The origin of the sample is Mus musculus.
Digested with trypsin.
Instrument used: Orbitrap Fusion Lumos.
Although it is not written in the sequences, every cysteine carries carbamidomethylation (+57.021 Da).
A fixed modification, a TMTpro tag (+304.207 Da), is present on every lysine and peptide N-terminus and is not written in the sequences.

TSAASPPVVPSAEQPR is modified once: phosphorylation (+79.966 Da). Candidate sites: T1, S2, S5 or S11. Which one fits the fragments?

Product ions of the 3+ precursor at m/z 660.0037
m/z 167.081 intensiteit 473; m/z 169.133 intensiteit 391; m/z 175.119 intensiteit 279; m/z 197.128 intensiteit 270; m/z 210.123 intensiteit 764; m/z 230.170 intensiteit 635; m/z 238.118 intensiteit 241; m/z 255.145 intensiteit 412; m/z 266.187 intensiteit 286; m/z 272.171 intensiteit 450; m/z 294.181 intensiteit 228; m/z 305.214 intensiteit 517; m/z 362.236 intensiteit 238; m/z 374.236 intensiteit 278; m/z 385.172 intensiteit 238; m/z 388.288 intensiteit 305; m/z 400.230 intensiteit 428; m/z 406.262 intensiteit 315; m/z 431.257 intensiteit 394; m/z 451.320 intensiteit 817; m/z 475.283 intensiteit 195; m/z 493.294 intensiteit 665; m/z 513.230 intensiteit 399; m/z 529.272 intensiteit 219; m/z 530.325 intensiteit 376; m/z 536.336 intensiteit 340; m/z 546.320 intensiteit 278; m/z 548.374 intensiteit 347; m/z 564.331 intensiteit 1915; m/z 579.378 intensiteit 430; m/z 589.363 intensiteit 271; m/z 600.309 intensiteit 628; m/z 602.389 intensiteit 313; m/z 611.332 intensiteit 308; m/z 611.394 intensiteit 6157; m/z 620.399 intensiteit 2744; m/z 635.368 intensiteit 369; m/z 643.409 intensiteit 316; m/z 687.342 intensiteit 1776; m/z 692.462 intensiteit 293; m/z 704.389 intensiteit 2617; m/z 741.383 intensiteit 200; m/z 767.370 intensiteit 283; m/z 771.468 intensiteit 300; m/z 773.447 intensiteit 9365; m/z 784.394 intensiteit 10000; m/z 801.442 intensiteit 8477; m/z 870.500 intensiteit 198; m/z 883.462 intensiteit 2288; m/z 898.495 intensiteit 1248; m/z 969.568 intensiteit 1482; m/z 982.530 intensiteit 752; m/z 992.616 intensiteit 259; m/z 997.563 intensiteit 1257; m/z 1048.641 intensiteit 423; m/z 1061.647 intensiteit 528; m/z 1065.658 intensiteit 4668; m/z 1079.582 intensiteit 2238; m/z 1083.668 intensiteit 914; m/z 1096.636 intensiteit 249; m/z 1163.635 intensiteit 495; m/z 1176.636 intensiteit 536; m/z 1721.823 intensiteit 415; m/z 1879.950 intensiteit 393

The signal assigned to b2+ at 493.294, b3+ at 564.331 and b4+ at 635.368 is compatible with S5 and not with S2. The site that agrees with b2+ at 493.294, b3+ at 564.331 and b4+ at 635.368 is S5 and not T1. Ion(s) y7+ at 784.394, y8+ at 883.462 and y10+ at 1079.582: match for S5, no match for S11. It sits on S5: TSAAS(+79.97)PPVVPSAEQPR.

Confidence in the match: 0.99
Fragment assignments: 169.133 int(PV-CO) | 175.119 y1+ | 197.128 int(PV) | 255.145 y2-NH3+ | 272.171 y2+ | 294.181 int(PPV) | 305.214 cleaved tag | 385.172 int(PSAE) | 400.230 y3+ | 406.262 b1+ | 475.283 b2-H2O+ | 493.294 b2+ | 513.230 int(PSAEQ) | 529.272 y4+ | 536.336 a3+ | 546.320 b3-H2O+ | 564.331 b3+ | 600.309 y5+ | 635.368 b4+ | 687.342 y6+ | 704.389 b5-H3PO4+ | 767.370 y7-NH3+ | 784.394 y7+ | 801.442 b6-H3PO4+ | 883.462 y8+ | 898.495 b7-H3PO4+ | 982.530 y9+ | 997.563 b8-H3PO4+ | 1079.582 y10+ | 1096.636 b9-H3PO4+ | 1176.636 y11+